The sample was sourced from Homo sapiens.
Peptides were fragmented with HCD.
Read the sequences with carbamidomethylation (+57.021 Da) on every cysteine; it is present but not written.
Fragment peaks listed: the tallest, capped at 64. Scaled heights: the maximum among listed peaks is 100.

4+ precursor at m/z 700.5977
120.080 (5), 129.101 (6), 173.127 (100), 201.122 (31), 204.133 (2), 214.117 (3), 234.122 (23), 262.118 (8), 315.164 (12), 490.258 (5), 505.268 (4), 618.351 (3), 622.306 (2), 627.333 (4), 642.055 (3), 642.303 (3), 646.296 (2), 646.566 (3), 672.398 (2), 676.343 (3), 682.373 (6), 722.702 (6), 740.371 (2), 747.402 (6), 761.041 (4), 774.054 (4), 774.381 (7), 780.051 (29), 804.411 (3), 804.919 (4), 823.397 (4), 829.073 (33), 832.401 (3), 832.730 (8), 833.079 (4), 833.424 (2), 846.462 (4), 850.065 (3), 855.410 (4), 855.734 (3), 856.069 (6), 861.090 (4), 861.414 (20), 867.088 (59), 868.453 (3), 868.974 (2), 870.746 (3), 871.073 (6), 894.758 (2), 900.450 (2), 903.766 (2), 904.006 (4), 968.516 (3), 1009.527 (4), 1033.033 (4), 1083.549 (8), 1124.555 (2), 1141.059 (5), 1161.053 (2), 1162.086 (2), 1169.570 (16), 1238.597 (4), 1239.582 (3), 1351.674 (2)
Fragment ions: 204.133 -> y(2); 490.258 -> y(5); 618.351 -> y(6); 747.402 -> y(7); 846.462 -> y(8); 1009.527 -> y(9); 505.268 -> y(9)^2; 1124.555 -> y(10); 1238.597 -> y(11); 1351.674 -> y(12); 676.343 -> y(12)^2; 740.371 -> y(13)^2; 804.411 -> y(14)^2; 1033.033 -> y(18)^2; 1083.549 -> y(19)^2; 722.702 -> y(19)^3; 1141.059 -> y(20)^2; 761.041 -> y(20)^3; 1169.570 -> y(21)^2; 780.051 -> y(21)^3; 829.073 -> y(22)^3; 867.088 -> y(23)^3; 201.122 -> b(2); 315.164 -> b(3); 823.397 -> b(22)^3; 129.101 -> y(1)-H2O; 1161.053 -> y(21)-NH3^2; 173.127 -> a(2); 214.117 -> int VN; 234.122 -> int NF-CO; 262.118 -> int NF; 120.080 -> imm(F); 804.919 -> y(14)^2+i
Sequences that fit:
* TVNFGDTEEAKKQINDYVEKGTQGK [0.99]
Molecular formula: C120H191N33O44 | Error: -3.8 ppm | Observed mass: 2798.362 Da | Order not shown by the fragments: T1-V2, E8-K11, G21-T22, G24-K25